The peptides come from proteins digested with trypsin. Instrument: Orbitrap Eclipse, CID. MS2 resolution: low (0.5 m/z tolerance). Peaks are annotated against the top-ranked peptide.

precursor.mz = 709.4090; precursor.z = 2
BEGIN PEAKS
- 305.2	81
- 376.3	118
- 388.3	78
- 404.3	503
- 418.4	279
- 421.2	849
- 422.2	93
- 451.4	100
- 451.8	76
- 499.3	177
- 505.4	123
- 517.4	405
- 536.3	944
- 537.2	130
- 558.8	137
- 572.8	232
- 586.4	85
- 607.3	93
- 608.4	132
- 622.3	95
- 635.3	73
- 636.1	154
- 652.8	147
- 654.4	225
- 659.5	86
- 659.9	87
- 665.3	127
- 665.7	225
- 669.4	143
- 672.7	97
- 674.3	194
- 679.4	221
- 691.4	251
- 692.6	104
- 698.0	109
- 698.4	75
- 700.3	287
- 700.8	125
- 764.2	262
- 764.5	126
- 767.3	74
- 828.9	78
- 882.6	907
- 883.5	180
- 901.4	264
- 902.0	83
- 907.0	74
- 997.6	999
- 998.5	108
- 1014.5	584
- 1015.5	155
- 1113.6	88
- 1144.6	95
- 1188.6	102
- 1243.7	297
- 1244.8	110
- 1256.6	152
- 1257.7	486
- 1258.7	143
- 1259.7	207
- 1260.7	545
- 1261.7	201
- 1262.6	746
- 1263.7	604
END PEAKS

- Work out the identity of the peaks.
  376.3 [a1], 404.3 [b1], 421.2 [y3], 422.2 [y3 isotope], 451.4 [y7^2+], 517.4 [b2], 536.3 [y4], 537.2 [y4 isotope], 572.8 [b7^2+], 654.4 [b3], 700.3 [prec-18^2+], 764.2 [y6], 767.3 [b4], 882.6 [b5], 883.5 [b5 isotope], 901.4 [y7], 997.6 [b6], 998.5 [b6 isotope], 1014.5 [y8], 1015.5 [y8 isotope], 1144.6 [b7], 1243.7 [b8], 1244.8 [b8 isotope]

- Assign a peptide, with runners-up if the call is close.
  [TMTpro]-VLHLDDFVR (prob. 99%)

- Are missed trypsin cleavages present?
  None present.

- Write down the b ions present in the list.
  b1, b2, b3, b4, b5, b6, b7 and b8.